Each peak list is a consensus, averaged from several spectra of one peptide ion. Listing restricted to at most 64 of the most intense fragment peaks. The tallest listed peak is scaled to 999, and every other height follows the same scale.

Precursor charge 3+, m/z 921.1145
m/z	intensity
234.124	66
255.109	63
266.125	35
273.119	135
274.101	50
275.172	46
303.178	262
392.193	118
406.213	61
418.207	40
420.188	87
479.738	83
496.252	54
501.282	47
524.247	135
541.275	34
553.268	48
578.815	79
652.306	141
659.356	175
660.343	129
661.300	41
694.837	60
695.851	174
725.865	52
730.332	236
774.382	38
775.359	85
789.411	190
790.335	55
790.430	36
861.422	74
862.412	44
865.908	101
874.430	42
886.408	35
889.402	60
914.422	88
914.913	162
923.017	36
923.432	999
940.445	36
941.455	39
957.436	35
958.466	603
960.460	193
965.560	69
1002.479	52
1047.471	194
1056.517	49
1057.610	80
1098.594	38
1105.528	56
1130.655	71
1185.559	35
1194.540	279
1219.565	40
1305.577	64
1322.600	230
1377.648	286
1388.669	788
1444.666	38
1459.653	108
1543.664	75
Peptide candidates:
1. QFTINVGRDGTIHQFSAVEQDDQR (near certain)
Formula: C117H181N37O41; Share of listed intensity explained: 37%; Cleavages seen: 10 of 23; Protein: Outer-membrane lipoprotein carrier protein (lolA, P61316)
Peak annotations: 266.13: int. HQ, 274.10: int. DGT, 303.18: y2, 418.21: y3, 730.33: y12++, 790.34: y6, 865.91: y15++, 889.40: y7, 914.42: y16-H2O++, 914.91: y16-NH3++, 923.43: y16++, 1047.47: y9, 1194.54: y10, 1305.58: y11-NH3, 1322.60: y11, 1459.65: y12

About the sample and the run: In terms of species, the sample is from Escherichia coli. The fragments were produced by HCD.